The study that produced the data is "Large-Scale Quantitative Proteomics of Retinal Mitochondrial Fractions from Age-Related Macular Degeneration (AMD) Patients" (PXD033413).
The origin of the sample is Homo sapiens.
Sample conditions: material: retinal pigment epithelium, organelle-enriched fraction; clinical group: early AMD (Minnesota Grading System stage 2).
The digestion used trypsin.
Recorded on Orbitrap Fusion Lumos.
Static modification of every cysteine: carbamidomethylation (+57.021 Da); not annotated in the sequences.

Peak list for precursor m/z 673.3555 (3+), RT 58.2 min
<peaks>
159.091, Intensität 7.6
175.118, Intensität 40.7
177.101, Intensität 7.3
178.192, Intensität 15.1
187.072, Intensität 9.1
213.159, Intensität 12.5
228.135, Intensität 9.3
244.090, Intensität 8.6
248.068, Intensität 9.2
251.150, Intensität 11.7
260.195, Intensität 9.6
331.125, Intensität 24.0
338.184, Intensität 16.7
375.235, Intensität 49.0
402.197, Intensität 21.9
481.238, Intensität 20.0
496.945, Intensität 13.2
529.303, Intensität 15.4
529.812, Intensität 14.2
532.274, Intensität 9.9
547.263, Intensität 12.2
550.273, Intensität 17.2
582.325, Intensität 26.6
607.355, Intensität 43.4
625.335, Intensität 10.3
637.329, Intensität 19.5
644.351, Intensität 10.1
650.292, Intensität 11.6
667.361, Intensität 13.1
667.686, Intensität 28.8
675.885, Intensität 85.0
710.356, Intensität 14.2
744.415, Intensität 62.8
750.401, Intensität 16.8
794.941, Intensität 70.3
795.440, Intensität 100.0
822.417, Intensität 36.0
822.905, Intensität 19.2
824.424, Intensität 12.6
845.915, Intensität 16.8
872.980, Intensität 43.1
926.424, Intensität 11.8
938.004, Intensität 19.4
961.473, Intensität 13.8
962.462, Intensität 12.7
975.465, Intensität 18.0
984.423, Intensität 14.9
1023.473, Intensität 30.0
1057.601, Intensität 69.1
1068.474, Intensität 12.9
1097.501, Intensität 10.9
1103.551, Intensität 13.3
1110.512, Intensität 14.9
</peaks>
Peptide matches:
1. SGEGVTHHRPPLLFDLSR (prob. 0.99)
Precursor error: -2.3 ppm; Intensity explained: 68%; Protein: Arylsulfatase D (ARSD, P51689); Observed mass: 2017.045 Da
Explained peaks:
175.118,y1
187.072,int. GE
331.125,b4
338.184,int. VTH
375.235,y3
481.238,b9^2
529.303,y9^2
532.274,int. THHR
582.325,y15^3
607.355,y10^2
625.335,y16^3
637.329,y5
650.292,b7-H2O
667.361,precursor-H2O^3
667.686,precursor-NH3^3
675.885,y11^2
744.415,y12^2
750.401,y6
794.941,y13^2
795.440,y13^2 iso1
822.417,b15^2
872.980,y15^2
961.473,b9
1057.601,y9